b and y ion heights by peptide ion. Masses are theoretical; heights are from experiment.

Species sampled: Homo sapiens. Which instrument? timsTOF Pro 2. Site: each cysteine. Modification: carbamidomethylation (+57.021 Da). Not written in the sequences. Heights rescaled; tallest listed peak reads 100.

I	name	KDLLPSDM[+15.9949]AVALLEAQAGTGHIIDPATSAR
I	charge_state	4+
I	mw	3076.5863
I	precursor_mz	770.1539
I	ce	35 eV
No.|Ion m/z|rel. int.|annotation
1|357.213|56|b3
2|434.236|29|y4
3|458.726|68|b8++
4|470.297|38|b4
5|494.244|67|b9++
6|540.793|100|y10++
7|543.779|60|b10++
8|579.297|85|b11++
9|602.326|56|y6
10|635.839|51|b12++
11|648.339|51|y13++
12|717.353|39|y7
13|747.887|50|y15++
14|756.903|54|b14++
15|769.409|16|b7
16|783.405|59|y16++
17|830.437|48|y8
18|847.926|51|y17++
19|904.469|59|y18++
20|916.444|20|b8
21|961.010|57|y19++
22|987.482|38|b9
23|996.529|37|y20++
24|999.514|40|b20++
25|1046.063|14|y21++
26|1081.582|44|y22++
27|1086.550|24|b10
28|1157.587|29|b11
29|1238.649|33|y12
30|1270.671|25|b12
//

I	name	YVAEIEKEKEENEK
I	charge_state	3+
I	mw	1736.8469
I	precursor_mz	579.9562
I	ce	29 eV
No.|Ion m/z|rel. int.|annotation
1|263.139|17|b2
2|334.176|24|b3
3|463.219|16|b4
4|581.783|35|y9++
5|638.325|23|y10++
6|648.284|15|y5
7|674.835|33|b11++
8|702.846|24|y11++
9|738.365|100|y12++
10|776.378|22|y6
11|787.899|20|y13++
12|905.421|24|y7
13|1033.516|17|y8
14|1090.578|11|b9
15|1162.559|12|y9
//

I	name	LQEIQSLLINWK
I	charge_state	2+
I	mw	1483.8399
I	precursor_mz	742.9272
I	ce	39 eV
No.|Ion m/z|rel. int.|annotation
1|242.150|75|b2
2|333.192|33|y2
3|371.193|100|b3
4|447.235|66|y3
5|560.319|30|y4
6|786.487|25|y6
7|873.519|39|y7
8|1001.578|35|y8
9|1114.662|28|y9
10|1152.662|10|b10
11|1243.704|36|y10
//

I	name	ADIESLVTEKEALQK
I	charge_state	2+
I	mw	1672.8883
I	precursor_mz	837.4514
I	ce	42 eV
No.|Ion m/z|rel. int.|annotation
1|300.155|100|b3
2|388.255|88|y3
3|629.314|35|b6
4|728.383|71|b7
5|829.430|55|b8
6|946.520|65|y8
7|1045.589|78|y9
8|1245.705|68|y11
//

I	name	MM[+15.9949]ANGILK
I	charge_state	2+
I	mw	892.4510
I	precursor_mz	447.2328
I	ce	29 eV
No.|Ion m/z|rel. int.|annotation
1|260.197|56|y2
2|350.120|89|b3
3|373.281|54|y3
4|430.302|71|y4
5|521.185|55|b5
6|544.345|57|y5
7|615.382|100|y6
8|634.269|62|b6
9|747.353|51|b7
10|762.418|57|y7
//

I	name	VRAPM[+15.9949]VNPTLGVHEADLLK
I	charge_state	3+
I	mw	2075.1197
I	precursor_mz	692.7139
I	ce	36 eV
No.|Ion m/z|rel. int.|annotation
1|462.761|64|y8++
2|576.813|100|b11++
3|688.388|32|y6
4|784.413|51|b7
5|825.446|36|y7
6|852.430|81|b16++
7|924.515|40|y8
8|982.514|23|b9
9|1094.620|17|y10
10|1152.619|20|b11
11|1251.688|33|b12
//

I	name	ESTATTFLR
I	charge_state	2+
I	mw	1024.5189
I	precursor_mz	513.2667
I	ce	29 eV
No.|Ion m/z|rel. int.|annotation
1|435.271|66|y3
2|490.214|74|b5
3|536.319|100|y4
4|637.367|83|y5
5|708.404|85|y6
6|809.452|50|y7
7|896.484|61|y8
//

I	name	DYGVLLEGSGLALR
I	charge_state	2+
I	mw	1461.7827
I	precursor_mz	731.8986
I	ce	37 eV
No.|Ion m/z|rel. int.|annotation
1|279.098|34|b2
2|288.203|31|y2
3|336.119|79|b3
4|359.240|23|y3
5|435.187|71|b4
6|472.324|24|y4
7|529.346|27|y5
8|548.271|91|b5
9|616.378|32|y6
10|661.356|59|b6
11|673.399|92|y7
12|790.398|37|b7
13|802.442|100|y8
14|847.420|21|b8
15|915.526|70|y9
16|934.452|18|b9
17|1028.610|60|y10
18|1127.678|13|y11
19|1184.700|27|y12
20|1347.763|15|y13
//

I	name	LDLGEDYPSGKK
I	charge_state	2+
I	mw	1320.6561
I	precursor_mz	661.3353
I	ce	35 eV
No.|Ion m/z|rel. int.|annotation
1|516.314|100|y5
2|643.293|35|b6
3|679.377|66|y6
4|794.404|78|y7
5|806.357|36|b7
6|923.447|91|y8
7|980.468|76|y9
8|1093.552|51|y10
9|1175.558|58|b11
//